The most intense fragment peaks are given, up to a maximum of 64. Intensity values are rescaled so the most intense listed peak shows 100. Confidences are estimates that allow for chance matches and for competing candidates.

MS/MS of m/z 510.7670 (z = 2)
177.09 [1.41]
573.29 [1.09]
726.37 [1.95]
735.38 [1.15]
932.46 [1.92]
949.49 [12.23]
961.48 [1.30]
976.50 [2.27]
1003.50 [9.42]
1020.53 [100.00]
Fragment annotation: y2 at 177.09, y7 at 735.38, b4 at 573.29, b6-NH3 at 726.37, precursor at 1020.53
Peptide candidates:
1) REMRGLTSA	strong
Elemental formula: C40H73N15O14S | Theoretical neutral mass: 1019.5182 Da | Precursor mass error: +1.2 ppm | Backbone bonds with an ion: 3 of 8 | From protein: Large ribosomal subunit protein eL15 (RPL15, P61313) | Location: 159-167

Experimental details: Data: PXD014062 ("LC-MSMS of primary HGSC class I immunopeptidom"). The sample is from Homo sapiens. Sample details: material: ovarian tumor tissue; clinical group: high-grade serous ovarian carcinoma; extract: MHC class I immunoprecipitated peptides (W6/32). The peptides under study were measured in the absence of a protease digestion step. The mass spectrometer used for acquisition was Q Exactive HF.